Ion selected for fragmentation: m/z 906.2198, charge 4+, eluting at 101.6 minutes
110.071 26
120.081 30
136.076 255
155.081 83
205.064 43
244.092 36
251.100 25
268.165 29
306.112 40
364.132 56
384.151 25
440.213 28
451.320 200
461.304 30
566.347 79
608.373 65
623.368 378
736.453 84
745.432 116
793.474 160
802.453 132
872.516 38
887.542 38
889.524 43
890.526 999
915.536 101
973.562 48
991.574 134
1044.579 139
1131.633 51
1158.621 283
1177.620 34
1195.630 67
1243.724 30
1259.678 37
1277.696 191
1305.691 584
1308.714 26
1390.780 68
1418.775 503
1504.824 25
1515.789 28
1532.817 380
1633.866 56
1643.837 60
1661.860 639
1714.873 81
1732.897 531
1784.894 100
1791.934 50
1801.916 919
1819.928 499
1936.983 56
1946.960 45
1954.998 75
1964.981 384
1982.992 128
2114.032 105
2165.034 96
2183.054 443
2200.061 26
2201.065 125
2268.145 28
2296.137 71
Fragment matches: {"y1": 451.32, "y2": 566.35, "y3": 623.37, "y4": 736.45, "y5": 793.47, "y6": 890.53, "y7": 991.57, "y9": 1195.63, "y10": 1308.71, "b2": 461.30, "b3": 608.37, "b4": 745.43, "b5": 802.45, "b6": 915.54, "b7": 1044.58, "b8": 1158.62, "b9": 1305.69, "b10": 1418.78, "b11": 1532.82, "b12": 1661.86, "b13": 1732.90, "b14": 1819.93, "b15": 1982.99, "b16": 2114.03, "b17": 2201.07, "y6-H2O": 872.52, "y7-H2O": 973.56, "y9-CH4SO": 1131.63, "y9-H2O": 1177.62, "b11-NH3": 1515.79, "b12-H2O": 1643.84, "b13-H2O": 1714.87, "b14-H2O": 1801.92, "b15-H2O": 1964.98, "b17-H2O": 2183.05, "b18-H2O": 2296.14, "a6": 887.54, "a9": 1277.70, "a10": 1390.78, "a11": 1504.82, "a12": 1633.87, "a14": 1791.93, "a15": 1955.00, "internal-PG": 155.08, "internal-GM(ox)": 205.06, "internal-EN": 244.09, "internal-SY": 251.10, "internal-PGL": 268.17, "internal-GM(ox)T": 306.11, "internal-PGLGD": 440.21, "imm(H)": 110.07, "imm(F)": 120.08, "imm(Y)": 136.08}
First choice: (tmtpro)-GVFHGIENFINEASYMSILGM(ox)TPGLGDK(tmtpro) (0.99)
Precursor error: -0.1 ppm | Explained intensity: 95% | Bond coverage: 25 of 27 | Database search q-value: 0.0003 | Protein match: Glutamate dehydrogenase 1, mitochondrial (Glud1, P10860) | Residues: 275-302 | Measured neutral mass: 3620.850 Da | Order not shown by the fragments: G1-V2, G20-M21

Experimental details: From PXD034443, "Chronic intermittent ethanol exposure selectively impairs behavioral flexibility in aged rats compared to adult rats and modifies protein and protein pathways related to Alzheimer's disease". Sample species: Rattus norvegicus. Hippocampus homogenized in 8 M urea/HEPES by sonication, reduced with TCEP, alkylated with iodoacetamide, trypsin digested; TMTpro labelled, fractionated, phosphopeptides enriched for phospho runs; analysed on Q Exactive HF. Conditions of this sample: material: hippocampus; time: aged (70 weeks old at start); tmt mix: ethanol gavage and water gavage rats; fraction: 15. enzyme=trypsin. Measurements were performed with Q Exactive HF as the instrument.